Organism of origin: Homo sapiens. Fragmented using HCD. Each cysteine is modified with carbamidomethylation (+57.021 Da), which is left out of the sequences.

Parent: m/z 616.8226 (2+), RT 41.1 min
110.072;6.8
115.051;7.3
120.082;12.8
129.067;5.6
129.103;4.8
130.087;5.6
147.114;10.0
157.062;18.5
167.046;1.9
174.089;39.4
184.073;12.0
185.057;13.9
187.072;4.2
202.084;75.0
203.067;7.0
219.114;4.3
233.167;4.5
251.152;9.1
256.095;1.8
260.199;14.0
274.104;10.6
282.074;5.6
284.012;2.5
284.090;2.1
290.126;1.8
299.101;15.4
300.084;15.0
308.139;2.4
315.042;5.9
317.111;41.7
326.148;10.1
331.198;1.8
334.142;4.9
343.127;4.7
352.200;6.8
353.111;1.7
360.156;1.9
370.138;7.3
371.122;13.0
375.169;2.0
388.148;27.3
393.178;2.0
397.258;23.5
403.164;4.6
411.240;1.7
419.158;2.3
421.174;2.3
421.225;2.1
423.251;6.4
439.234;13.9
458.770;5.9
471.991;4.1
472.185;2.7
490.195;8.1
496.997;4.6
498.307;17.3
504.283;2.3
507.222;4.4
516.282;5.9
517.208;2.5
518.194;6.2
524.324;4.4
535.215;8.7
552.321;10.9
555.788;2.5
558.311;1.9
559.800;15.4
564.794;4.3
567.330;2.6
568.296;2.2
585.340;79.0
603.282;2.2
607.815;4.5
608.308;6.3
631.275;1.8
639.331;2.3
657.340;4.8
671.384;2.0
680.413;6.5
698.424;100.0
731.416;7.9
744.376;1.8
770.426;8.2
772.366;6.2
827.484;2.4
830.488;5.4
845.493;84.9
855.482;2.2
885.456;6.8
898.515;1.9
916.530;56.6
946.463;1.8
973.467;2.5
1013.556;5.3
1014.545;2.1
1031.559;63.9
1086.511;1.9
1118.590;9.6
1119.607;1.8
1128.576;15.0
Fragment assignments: imm. H (110.072); imm. F (120.082); y(1)-H2O (129.103); y(1)-NH3 (130.087); y(1) (147.114); a(2) (174.089); b(2)-H2O (184.073); b(2)-NH3 (185.057); int DA (187.072); b(2) (202.084); int SD (203.067); int AF (219.114); int HL (251.152); int SDA-H2O (256.095); y(2) (260.199); int SDA (274.104); b(3)-H2O (299.101); b(3)-NH3 (300.084); int STH-H2O (308.139); b(3) (317.111); int STH (326.148); int DAF (334.142); int THL (352.200); a(4) (360.156); b(4)-H2O (370.138); b(4)-NH3 (371.122); b(4) (388.148); y(3) (397.258); int SDAF (421.174); y(7) 2+ (423.251); int LSTH (439.234); y(8) 2+ (458.770); y(4) (498.307); a(5) (507.222); y(9) 2+ (516.282); b(5)-H2O (517.208); b(5)-NH3 (518.194); b(5) (535.215); y(10) 2+ (559.800); y(5)-H2O (567.330); y(5) (585.340); parent-H2O 2+ (607.815); parent-NH3 2+ (608.308); b(6)-NH3 (631.275); y(6)-H2O (680.413); y(6) (698.424); y(7)-H2O (827.484); y(7) (845.493); y(8)-H2O (898.515); y(8) (916.530); y(9)-H2O (1013.556); y(9) (1031.559); y(10) (1118.590)
Best candidate: NSDAFLSTHLK 99%
Modified residues: none | Monoisotopic mass: 1231.6197 Da | Precursor mass error: +8.9 ppm | Explained intensity: 82% | Cleavages seen: 10 of 10 | From protein: C3a anaphylatoxin chemotactic receptor (C3AR1, Q16581) | Protein positions: 285-295 | Species: Homo sapiens | Measured neutral mass: 1231.631 Da | Residues whose order the peaks leave open: none